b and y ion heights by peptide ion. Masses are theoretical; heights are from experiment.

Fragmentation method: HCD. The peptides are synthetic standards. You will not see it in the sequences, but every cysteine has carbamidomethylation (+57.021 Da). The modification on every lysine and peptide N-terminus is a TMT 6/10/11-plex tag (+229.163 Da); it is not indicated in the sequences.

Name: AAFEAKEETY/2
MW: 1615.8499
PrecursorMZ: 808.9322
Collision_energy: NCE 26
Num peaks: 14
301.207 250 b(1)
372.244 220 b(2)
519.313 160 b(3)
538.829 210 b(6)^2
603.350 340 b(7)^2
648.355 280 b(4)
667.871 999 b(8)^2
718.395 799 b(9)^2
719.393 130 b(5)
898.472 140 y(5)
969.509 340 y(6)
1098.552 200 y(7)
1245.620 290 y(8)
1316.657 330 y(9)

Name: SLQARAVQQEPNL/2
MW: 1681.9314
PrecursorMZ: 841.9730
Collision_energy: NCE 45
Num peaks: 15
132.102 90 y(1)
246.145 380 y(2)
317.202 809 b(1)
343.198 440 y(3)
428.764 140 b(6)^2
430.286 629 b(2)
478.298 110 b(7)^2
542.327 200 b(8)^2
558.345 999 b(3)
606.357 150 b(9)^2
629.382 440 b(4)
670.878 180 b(10)^2
785.483 140 b(5)
955.589 130 b(7)
1083.647 140 b(8)

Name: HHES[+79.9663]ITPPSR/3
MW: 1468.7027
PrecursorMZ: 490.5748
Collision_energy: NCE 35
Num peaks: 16
175.119 140 y(1)
228.632 210 y(4)^2
252.648 290 b(2)^2
262.151 20 y(2)
279.156 20 y(5)^2
317.169 440 b(3)^2
359.204 180 y(3)
367.229 539 b(1)
400.668 60 b(4)^2
456.257 999 y(4)
504.288 250 b(2)
552.248 20 y(9)^2
557.304 380 y(5)
633.331 50 b(3)
670.388 100 y(6)
837.387 20 y(7)

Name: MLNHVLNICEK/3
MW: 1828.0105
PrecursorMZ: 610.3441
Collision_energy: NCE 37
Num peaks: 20
333.178 20 y(3)^2
361.211 50 b(1)
363.202 989 b(4)^2
376.276 200 y(1)
412.736 290 b(5)^2
469.278 90 b(6)^2
474.295 90 b(2)
505.318 180 y(2)
526.300 110 b(7)^2
582.842 20 b(8)^2
588.338 999 b(3)
665.349 460 y(3)
725.397 400 b(4)
778.433 160 y(4)
824.465 50 b(5)
892.476 250 y(5)
937.549 10 b(6)
1005.560 240 y(6)
1051.592 10 b(7)
1104.628 20 y(7)

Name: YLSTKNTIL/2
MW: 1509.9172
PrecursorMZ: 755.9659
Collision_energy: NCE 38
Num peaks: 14
245.186 27 y(2)
393.234 862 b(1)
506.318 424 b(2)
526.331 233 b(5)^2
583.353 547 b(6)^2
593.350 233 b(3)
633.877 999 b(7)^2
690.419 424 b(8)^2
694.397 137 b(4)
817.534 110 y(5)
918.582 110 y(6)
1005.614 233 y(7)
1118.698 192 y(8)
1165.698 14 b(6)

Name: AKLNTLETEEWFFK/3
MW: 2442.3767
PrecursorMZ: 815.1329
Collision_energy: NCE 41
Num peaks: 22
301.207 150 b(1)
329.736 120 b(2)^2
376.276 899 y(1)
386.278 140 b(3)^2
443.300 539 b(4)^2
493.824 809 b(5)^2
523.344 999 y(2)
550.366 460 b(6)^2
614.887 779 b(7)^2
658.465 160 b(2)
665.411 340 b(8)^2
670.413 739 y(3)
729.932 330 b(9)^2
771.549 80 b(3)
794.453 300 b(10)^2
856.492 310 y(4)
885.592 150 b(4)
985.534 140 y(5)
986.640 80 b(5)
1215.625 60 y(7)
1228.767 80 b(7)
1329.814 50 b(8)

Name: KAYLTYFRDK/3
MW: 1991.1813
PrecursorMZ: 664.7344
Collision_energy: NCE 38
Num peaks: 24
294.218 154 b(1)^2
324.206 51 y(3)^2
329.736 128 b(2)^2
376.276 999 y(1)
411.268 333 b(3)^2
467.810 282 b(4)^2
479.271 51 y(5)^2
491.303 359 y(2)
518.334 256 b(5)^2
529.795 51 y(6)^2
587.428 307 b(1)
599.865 256 b(6)^2
658.465 51 b(2)
673.400 154 b(7)^2
703.388 128 y(9)^2
751.450 128 b(8)^2
808.964 230 b(9)^2
821.529 102 b(3)
934.613 51 b(4)
1035.660 77 b(5)
1058.583 102 y(6)
1171.667 102 y(7)
1198.724 51 b(6)
1405.768 51 y(9)

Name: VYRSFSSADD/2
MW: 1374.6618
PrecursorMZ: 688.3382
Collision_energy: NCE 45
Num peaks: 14
134.045 330 y(1)
249.072 490 y(2)
320.109 40 y(3)
329.239 999 b(1)
441.755 50 b(5)^2
485.271 80 b(6)^2
492.302 480 b(2)
528.787 60 b(7)^2
564.306 50 b(8)^2
621.819 80 b(9)^2
648.403 30 b(3)
884.374 30 y(8)
969.536 20 b(6)
1047.438 40 y(9)

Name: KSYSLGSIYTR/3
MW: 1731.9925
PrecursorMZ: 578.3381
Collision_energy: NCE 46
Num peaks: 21
175.119 999 y(1)
276.167 150 y(2)
294.218 80 b(1)^2
337.734 210 b(2)^2
419.265 170 b(3)^2
439.230 80 y(3)
462.781 410 b(4)^2
519.323 220 b(5)^2
547.834 639 b(6)^2
552.314 80 y(4)
587.428 70 b(1)
591.350 370 b(7)^2
639.346 60 y(5)
696.367 200 y(6)
809.452 110 y(7)
896.484 130 y(8)
924.555 80 b(4)
1059.547 40 y(9)
1094.661 50 b(6)
1146.579 140 y(10)
1181.693 60 b(7)

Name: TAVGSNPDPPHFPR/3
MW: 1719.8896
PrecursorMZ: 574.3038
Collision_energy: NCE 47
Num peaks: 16
175.119 230 y(1)
272.172 420 y(2)
278.653 340 y(4)^2
327.180 240 y(5)^2
331.218 440 b(1)
375.706 110 y(6)^2
402.255 999 b(2)
419.240 380 y(3)
501.323 509 b(3)
556.299 340 y(4)
558.345 549 b(4)
645.377 310 b(5)
653.352 480 y(5)
750.405 649 y(6)
759.420 220 b(6)
971.500 20 b(8)

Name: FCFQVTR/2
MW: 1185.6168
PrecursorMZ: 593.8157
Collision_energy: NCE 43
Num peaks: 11
175.119 959 y(1)
276.167 150 y(2)
375.235 90 y(3)
377.239 330 b(1)
503.294 80 y(4)
537.269 999 b(2)
650.362 140 y(5)
684.338 500 b(3)
810.393 200 y(6)
812.396 589 b(4)
911.465 70 b(5)

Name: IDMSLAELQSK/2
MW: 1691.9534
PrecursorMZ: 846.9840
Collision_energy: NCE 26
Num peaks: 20
343.254 410 b(1)
376.276 290 y(1)
458.281 999 b(2)
463.308 440 y(2)
589.322 250 b(3)
591.366 390 y(3)
676.354 270 b(4)
704.450 480 y(4)
789.438 370 b(5)
833.493 340 y(5)
860.475 340 b(6)
904.530 460 y(6)
989.518 450 b(7)
1017.614 200 y(7)
1102.602 300 b(8)
1104.646 270 y(8)
1230.660 230 b(9)
1235.687 719 y(9)
1317.692 90 b(10)
1350.714 400 y(10)

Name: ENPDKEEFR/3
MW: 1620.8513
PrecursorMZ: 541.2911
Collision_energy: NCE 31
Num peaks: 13
175.119 100 y(1)
322.187 430 y(2)
359.213 60 b(1)
451.230 60 y(3)
469.269 460 y(5)^2
473.256 90 b(2)
521.800 70 b(5)^2
575.309 100 y(7)^2
586.322 230 b(6)^2
632.330 120 y(8)^2
650.843 999 b(7)^2
685.335 210 b(4)
724.377 170 b(8)^2